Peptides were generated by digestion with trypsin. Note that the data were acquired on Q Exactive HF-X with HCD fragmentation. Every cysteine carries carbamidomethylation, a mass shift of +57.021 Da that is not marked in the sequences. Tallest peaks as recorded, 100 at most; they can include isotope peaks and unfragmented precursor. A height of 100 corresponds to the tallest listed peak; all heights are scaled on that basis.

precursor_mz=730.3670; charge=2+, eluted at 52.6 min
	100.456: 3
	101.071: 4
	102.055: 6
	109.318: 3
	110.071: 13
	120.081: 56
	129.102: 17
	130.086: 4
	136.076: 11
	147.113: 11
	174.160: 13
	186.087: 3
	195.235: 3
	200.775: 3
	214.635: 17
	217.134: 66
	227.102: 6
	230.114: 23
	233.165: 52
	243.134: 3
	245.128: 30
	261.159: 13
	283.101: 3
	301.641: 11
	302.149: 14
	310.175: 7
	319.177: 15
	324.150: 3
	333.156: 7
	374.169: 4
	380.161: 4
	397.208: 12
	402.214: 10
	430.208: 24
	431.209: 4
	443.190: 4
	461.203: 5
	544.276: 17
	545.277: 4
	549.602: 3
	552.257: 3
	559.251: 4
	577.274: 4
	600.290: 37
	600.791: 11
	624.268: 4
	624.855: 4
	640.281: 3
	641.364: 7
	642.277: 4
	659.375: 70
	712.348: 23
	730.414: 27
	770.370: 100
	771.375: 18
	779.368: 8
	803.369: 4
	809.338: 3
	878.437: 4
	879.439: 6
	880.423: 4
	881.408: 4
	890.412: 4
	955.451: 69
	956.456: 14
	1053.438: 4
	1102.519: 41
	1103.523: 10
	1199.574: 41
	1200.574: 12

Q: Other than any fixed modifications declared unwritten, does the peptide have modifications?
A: No.

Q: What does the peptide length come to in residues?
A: 12 amino acid residues.

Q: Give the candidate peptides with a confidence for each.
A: LFPFGQPEFSYK (confidence 0.99)

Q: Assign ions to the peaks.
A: 101.071 = immonium Q, 102.055 = immonium E, 120.081 = immonium F, 129.102 = y1-H2O, 130.086 = y1-NH3, 136.076 = immonium Y, 147.113 = y1, 186.087 = GQ internal, 217.134 = FP-CO internal, 227.102 = PE internal, 233.165 = a2, 245.128 = FP internal, 261.159 = b2, 302.149 = PFG internal, 310.175 = y2, 333.156 = FGQ internal, 374.169 = PEF internal, 397.208 = y3, 430.208 = PFGQ internal, 431.209 = PFGQ internal isotope, 461.203 = PEFS internal, 544.276 = y4, 545.277 = y4 isotope, 600.290 = y10++, 600.791 = y10++ isotope, 624.268 = PEFSY internal, 770.370 = y6, 771.375 = y6 isotope, 880.423 = y7-H2O, 881.408 = y7-NH3, 955.451 = y8, 956.456 = y8 isotope, 1102.519 = y9, 1103.523 = y9 isotope, 1199.574 = y10, 1200.574 = y10 isotope